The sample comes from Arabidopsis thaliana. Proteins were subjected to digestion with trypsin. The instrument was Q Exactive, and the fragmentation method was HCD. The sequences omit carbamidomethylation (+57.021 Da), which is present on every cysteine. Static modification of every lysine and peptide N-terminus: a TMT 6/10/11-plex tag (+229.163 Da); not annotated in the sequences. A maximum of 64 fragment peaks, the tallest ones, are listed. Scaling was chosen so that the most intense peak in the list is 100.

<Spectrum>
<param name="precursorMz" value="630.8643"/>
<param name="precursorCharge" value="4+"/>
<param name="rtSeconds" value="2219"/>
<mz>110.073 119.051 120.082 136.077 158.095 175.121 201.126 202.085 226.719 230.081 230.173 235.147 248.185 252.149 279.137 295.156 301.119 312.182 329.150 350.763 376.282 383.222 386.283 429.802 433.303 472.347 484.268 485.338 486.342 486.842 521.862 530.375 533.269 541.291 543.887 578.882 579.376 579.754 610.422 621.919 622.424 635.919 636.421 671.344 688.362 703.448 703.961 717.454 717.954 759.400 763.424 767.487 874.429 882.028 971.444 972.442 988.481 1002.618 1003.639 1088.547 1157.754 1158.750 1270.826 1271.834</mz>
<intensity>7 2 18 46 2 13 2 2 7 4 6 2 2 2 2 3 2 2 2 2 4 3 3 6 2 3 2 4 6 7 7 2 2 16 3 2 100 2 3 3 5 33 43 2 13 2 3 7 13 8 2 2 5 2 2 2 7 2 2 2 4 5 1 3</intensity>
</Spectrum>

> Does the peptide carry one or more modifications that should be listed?
The answer is no.

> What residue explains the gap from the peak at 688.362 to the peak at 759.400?
The two peaks differ by 71.038; this matches alanine (A), residue mass 71.037.

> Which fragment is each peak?
H immonium	110.073
F immonium	120.082
Y immonium	136.077
y1-NH3	158.095
y1	175.121
int SL	201.126
int ND-CO	202.085
int ND	230.081
tag ion	230.173
y2-NH3	295.156
int NDA	301.119
y2	312.182
int VND	329.150
b2²⁺	350.763
y3	383.222
b3²⁺	386.283
b4²⁺	429.802
y4	484.268
b5²⁺	486.342
b5²⁺ isotope	486.842
b6²⁺	521.862
y5	541.291
b7²⁺	579.376
b8²⁺	635.919
b8²⁺ isotope	636.421
y6	688.362
b9²⁺	717.454
y7	759.400
y8	874.429
y9-NH3	971.444
y9-NH3 isotope	972.442
y9	988.481
b7	1157.754
b7 isotope	1158.750
b8	1270.826

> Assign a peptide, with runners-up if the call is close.
KLASLADLYVNDAFGTAHR (near certain)

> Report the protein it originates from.
Phosphoglycerate kinase 1, chloroplastic (PGK1, Q9LD57), residues 212 to 230 (not unique: other genes encoding it, 2).

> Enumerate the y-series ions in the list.
y1, y2, y3, y4, y5, y6, y7, y8 and y9.

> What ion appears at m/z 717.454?
Ion: b9²⁺. m/z: 717.454. Corresponds to the first 9 residues (KLASLADLY), charge 2+.

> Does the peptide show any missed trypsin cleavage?
1 in total, after K1.